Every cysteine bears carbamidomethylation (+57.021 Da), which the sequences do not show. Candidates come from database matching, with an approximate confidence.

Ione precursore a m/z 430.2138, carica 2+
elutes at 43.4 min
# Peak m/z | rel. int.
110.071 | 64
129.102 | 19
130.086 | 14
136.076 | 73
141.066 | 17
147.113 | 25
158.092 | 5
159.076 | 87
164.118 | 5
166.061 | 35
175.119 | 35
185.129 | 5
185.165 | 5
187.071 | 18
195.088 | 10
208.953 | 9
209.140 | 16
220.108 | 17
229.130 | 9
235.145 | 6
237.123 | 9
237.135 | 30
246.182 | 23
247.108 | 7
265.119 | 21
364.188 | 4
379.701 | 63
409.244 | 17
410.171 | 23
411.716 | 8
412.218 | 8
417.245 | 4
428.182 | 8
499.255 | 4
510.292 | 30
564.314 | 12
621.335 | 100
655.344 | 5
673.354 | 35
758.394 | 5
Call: DAYTYVK
ID confidence: very strong
Lower-ranked matches: -
PTMs: none; Elemental formula: C40H58N8O13; Intensity explained: 43%; Measured neutral mass: 858.413 Da; Stretches of unproven order: D1-A2
Ion assignments: [(147.113, "y1"), (246.182, "y2"), (409.244, "y3"), (510.292, "y4"), (673.354, "y5"), (187.071, "b2"), (129.102, "y1-H2O"), (130.086, "y1-NH3"), (655.344, "y5-H2O"), (364.188, "y6-NH3(2+)"), (159.076, "a2"), (410.171, "int YTY-H2O"), (428.182, "int YTY"), (136.076, "Imm-Y")]
Probably mixed in: VHGFLER, 2+, precursor 429.24. Ions: y1 175.119, b2 237.135, y3 417.245, y4 564.314, y5 621.335, y6 758.394

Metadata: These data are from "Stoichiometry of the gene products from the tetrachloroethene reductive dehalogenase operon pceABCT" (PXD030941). The sample is from Dehalobacter restrictus. Proteins were digested with trypsin. Instrument: Orbitrap Exploris 480; fragmentation: HCD.